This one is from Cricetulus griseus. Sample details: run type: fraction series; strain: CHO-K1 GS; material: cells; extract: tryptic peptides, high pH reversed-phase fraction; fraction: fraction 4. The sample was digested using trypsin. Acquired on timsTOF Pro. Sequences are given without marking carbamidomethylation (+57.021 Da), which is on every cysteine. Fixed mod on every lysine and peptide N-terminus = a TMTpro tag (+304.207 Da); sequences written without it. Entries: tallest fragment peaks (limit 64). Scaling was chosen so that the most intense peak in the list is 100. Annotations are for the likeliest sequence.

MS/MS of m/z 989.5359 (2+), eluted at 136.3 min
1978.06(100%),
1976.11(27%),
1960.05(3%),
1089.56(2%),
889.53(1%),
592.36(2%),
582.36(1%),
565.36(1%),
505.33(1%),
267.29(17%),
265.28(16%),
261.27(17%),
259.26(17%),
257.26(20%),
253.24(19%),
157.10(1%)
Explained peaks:
505.33	b2
582.36	y2
592.36	b3
889.53	b6
1089.56	y7
1978.06	p
Peptide matches:
#1 SISPSIFGGMDMK, 0.90
Mods: only the fixed ones; Mass error: +0.6 ppm; Share of listed intensity explained: 44%; Precursor neutral mass: 1977.057 Da